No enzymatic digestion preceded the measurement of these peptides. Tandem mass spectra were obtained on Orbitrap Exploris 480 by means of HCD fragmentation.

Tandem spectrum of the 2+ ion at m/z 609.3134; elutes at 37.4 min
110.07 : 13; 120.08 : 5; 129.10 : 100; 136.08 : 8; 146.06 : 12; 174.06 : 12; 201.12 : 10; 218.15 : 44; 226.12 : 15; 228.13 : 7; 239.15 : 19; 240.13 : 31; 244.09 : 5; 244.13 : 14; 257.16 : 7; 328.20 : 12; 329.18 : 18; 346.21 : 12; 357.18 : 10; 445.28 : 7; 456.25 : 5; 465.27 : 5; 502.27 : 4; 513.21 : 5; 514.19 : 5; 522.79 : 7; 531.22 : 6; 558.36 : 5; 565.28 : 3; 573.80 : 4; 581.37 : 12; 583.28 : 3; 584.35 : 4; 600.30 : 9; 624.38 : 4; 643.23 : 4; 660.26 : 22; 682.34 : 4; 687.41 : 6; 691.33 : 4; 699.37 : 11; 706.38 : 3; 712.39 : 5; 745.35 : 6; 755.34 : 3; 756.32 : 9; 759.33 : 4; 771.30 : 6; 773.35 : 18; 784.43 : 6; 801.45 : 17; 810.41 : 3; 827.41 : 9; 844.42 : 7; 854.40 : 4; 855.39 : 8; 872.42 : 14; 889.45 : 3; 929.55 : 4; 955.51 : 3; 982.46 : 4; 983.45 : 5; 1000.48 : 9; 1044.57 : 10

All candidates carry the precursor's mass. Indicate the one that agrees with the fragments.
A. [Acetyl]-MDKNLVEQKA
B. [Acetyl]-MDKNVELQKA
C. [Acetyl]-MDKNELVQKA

C: [Acetyl]-MDKNELVQKA. Count of matched b and y ions: 12 for A, 13 for B and 16 for C.

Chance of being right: 99%
Matched peaks: y2 at 218.15, y3 at 346.21, y4 at 445.28, y5 at 558.36, y6 at 687.41, y7 at 801.45, y8 at 929.55, y8^2 at 465.27, y9 at 1044.57, y9^2 at 522.79, b1 at 174.06, b4 at 531.22, b5 at 660.26, b6 at 773.35, b7 at 872.42, b8 at 1000.48, y2-NH3 at 201.12, y3-H2O at 328.20, y3-NH3 at 329.18, y7-NH3 at 784.43, b4-NH3 at 514.19, b6-H2O at 755.34, b6-NH3 at 756.32, b7-H2O at 854.40, b7-NH3 at 855.39, b8-H2O at 982.46, b8-NH3 at 983.45, a1 at 146.06, a6 at 745.35, a7 at 844.42, p-H2O^2 at 600.30, int. VQ at 228.13, int. NE at 244.09, int. DK at 244.13, int. QK at 257.16, int. NEL at 357.18, int. NELV at 456.25